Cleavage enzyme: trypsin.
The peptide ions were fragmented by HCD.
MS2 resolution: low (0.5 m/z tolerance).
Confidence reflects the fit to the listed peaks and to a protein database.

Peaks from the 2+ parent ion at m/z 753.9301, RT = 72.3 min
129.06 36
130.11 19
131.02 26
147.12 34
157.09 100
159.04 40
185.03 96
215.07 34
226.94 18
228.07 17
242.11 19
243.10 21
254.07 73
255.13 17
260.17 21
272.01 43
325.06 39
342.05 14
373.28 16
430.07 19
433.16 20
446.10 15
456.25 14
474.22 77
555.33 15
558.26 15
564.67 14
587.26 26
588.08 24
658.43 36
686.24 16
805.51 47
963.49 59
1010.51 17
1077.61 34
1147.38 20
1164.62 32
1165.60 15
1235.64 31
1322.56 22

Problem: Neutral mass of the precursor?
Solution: 1505.846 Da, found by subtracting 1.00728 from the m/z and multiplying the difference by 2.

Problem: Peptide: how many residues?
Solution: Length: 15 residues.

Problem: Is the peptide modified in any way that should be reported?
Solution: No modification to report.

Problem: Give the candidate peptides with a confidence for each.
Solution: ALSASNGTFALTLLK (99%)

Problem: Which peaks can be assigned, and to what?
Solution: y1-H2O = 129.06, y1 = 147.12, a2 = 157.09, b2 = 185.03, y2-H2O = 242.11, y2-NH3 = 243.10, b3-H2O = 254.07, y2 = 260.17, b3 = 272.01, b4-H2O = 325.06, y3 = 373.28, b5 = 430.07, y4-H2O = 456.25, y4 = 474.22, y5 = 587.26, y6 = 658.43, y7 = 805.51, y9 = 963.49, y10 = 1077.61, y11 = 1164.62, y11 13C = 1165.60, y12 = 1235.64, y13 = 1322.56